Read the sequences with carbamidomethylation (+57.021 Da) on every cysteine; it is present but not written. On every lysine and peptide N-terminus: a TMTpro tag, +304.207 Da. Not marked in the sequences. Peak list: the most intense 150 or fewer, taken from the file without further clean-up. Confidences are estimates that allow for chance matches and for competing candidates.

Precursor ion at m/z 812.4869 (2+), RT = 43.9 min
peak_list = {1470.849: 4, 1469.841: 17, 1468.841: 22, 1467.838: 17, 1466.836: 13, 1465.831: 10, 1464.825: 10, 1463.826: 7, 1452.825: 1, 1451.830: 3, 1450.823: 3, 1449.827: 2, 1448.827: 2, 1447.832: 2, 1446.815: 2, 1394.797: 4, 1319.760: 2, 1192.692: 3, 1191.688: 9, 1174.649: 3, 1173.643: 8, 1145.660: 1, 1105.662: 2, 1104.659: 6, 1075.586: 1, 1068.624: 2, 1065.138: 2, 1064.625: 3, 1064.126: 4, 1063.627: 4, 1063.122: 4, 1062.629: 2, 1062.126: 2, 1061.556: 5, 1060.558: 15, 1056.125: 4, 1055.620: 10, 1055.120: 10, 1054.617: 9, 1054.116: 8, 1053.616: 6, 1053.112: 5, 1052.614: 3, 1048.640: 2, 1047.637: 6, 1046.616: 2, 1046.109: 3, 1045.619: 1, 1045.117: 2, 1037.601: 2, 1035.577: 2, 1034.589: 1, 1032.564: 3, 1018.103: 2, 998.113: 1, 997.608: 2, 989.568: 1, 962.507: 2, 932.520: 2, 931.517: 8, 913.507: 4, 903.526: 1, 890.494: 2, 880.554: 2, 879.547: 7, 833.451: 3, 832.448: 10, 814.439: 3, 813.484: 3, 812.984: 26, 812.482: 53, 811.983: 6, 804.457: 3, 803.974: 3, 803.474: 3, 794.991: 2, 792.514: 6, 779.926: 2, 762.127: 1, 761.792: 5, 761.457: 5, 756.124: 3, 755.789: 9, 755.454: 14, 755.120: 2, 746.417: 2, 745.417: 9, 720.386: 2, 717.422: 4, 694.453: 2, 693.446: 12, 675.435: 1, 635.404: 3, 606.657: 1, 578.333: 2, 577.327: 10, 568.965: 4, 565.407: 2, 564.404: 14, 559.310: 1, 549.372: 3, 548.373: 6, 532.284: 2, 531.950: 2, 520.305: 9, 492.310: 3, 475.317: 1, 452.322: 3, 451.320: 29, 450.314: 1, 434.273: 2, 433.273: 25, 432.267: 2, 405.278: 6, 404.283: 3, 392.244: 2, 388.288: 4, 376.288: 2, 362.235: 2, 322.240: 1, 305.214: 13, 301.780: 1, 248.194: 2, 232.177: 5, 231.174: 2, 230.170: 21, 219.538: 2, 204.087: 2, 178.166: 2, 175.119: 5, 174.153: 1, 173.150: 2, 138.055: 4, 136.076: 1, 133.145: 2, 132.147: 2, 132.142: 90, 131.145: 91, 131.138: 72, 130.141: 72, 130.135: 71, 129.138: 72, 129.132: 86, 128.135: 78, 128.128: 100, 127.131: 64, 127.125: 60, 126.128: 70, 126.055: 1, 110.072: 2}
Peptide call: QSGPASVEIK (confidence 90%)
Calculated monoisotopic mass: 1622.9489 Da
Intensity explained: 78%
Cleavages seen: 8 of 9
Measured neutral mass: 1622.959 Da
Residues the ladder does not order: P4-A5
Ions assigned: 451.32 (y1), 564.40 (y2), 693.45 (y3), 792.51 (y4), 879.55 (y5), 1047.64 (y7), 1104.66 (y8), 1191.69 (y9), 433.27 (b1), 520.31 (b2), 577.33 (b3), 745.42 (b5), 832.45 (b6), 931.52 (b7), 1060.56 (b8), 1173.64 (b9), 675.44 (y3-H2O), 814.44 (b6-H2O), 913.51 (b7-H2O), 405.28 (a1), 492.31 (a2), 717.42 (a5), 804.46 (a6), 903.53 (a7), 1032.56 (a8), 803.47 (parent-H2O(2+)), 812.48 (parent(2+)), 305.21 (tag ion), 126.13 (reporter ion), 127.13 (reporter ion), 127.13 (reporter ion), 128.13 (reporter ion), 128.14 (reporter ion), 129.13 (reporter ion), 129.14 (reporter ion), 130.14 (reporter ion), 130.14 (reporter ion), 131.14 (reporter ion), 131.15 (reporter ion), 132.14 (reporter ion), 132.15 (reporter ion), 133.15 (reporter ion), 434.27 (b1 M+1), 452.32 (y1 M+1), 565.41 (y2 M+1), 578.33 (b3 M+1), 694.45 (y3 M+1), 746.42 (b5 M+1), 803.97 (parent-H2O(2+) M+1), 812.98 (parent(2+) M+1), 813.48 (parent(2+) M+2), 833.45 (b6 M+1), 880.55 (y5 M+1), 932.52 (b7 M+1), 1048.64 (y7 M+1), 1061.56 (b8 M+1), 1105.66 (y8 M+1), 1174.65 (b9 M+1), 1192.69 (y9 M+1)

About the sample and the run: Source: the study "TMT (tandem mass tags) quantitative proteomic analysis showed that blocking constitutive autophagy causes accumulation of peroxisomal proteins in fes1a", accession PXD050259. Sampled organism(s): Arabidopsis thaliana. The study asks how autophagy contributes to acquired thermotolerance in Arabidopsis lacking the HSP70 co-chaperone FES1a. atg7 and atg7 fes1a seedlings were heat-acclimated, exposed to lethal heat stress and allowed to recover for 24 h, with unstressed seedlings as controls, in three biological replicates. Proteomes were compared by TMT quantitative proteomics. Sample conditions: material: seedlings; medium: MS solid medium. enzyme=trypsin. Instrument = Q Exactive HF; fragmentation = HCD.